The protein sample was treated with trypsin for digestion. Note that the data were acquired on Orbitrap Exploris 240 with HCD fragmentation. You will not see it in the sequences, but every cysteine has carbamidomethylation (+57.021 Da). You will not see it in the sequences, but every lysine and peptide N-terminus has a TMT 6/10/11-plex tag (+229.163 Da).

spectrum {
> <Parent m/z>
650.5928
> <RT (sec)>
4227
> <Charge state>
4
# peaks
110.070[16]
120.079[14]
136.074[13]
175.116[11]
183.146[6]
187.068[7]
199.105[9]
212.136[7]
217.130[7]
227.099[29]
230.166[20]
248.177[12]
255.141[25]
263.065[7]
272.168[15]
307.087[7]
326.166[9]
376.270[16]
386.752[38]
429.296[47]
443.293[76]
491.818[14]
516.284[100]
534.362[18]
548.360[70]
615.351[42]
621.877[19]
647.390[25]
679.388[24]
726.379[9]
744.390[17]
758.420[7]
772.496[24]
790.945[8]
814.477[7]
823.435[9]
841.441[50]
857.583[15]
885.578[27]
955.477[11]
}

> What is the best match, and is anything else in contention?
1. KANIPIM(+15.99)DTGENPEVPFPR [secure, 99%]

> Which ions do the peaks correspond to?
120.079: Imm-F
175.116: y1
187.068: int(GE)
199.105: int(PE-CO)
227.099: int(PE)
230.166: whole tag
255.141: y2-NH3
263.065: int(M(+15.99)D)
272.168: y2
326.166: int(PEV)
386.752: b3++
443.293: b4++
491.818: b5++
516.284: y4
548.360: b6++
615.351: y5
621.877: b7++
679.388: b8++
726.379: y6-H2O
744.390: y6
758.420: b10++
772.496: b3
823.435: y7-H2O
841.441: y7
857.583: a4
885.578: b4
955.477: y8

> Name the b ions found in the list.
b3, b4, b5, b6, b7, b8 and b10.

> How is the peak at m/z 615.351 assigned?
At m/z 615.351: y5, corresponding to the last 5 residues (VPFPR), charge 1+.

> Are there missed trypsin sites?
Total missed: 1 (after K1).

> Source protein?
V-type proton ATPase 116 kDa subunit a 1 (Atp6v0a1, Q9Z1G4), residues 74 to 92.